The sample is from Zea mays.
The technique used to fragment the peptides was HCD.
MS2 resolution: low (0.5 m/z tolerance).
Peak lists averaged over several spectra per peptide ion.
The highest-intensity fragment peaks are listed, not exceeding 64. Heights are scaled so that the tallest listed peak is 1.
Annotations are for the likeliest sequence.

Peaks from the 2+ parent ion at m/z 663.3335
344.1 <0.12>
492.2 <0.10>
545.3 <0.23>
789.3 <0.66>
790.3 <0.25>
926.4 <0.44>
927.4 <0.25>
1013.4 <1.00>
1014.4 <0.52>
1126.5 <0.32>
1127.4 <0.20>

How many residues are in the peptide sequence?
Length: 11 residues.

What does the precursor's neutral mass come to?
The neutral mass is 1324.652 Da, from (m/z − 1.00728) × 2.

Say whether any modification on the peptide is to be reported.
No, none.

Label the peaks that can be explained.
545.3 y4
789.3 y6
926.4 y7
1013.4 y8
1126.5 y9
344.1 y2-NH3
790.3 y6 13C
927.4 y7 13C
1014.4 y8 13C
1127.4 y9 13C

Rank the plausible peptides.
QAISHDEALWR (almost certain, 99%)

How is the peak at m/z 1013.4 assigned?
Ion: y8. m/z: 1013.4. Corresponds to the last 8 residues (SHDEALWR), charge 1+.

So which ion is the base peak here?
The identity of the m/z 1013.4 peak is y8: the last 8 residues (SHDEALWR), charge 1+.

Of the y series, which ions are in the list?
y4, y6, y7, y8 and y9.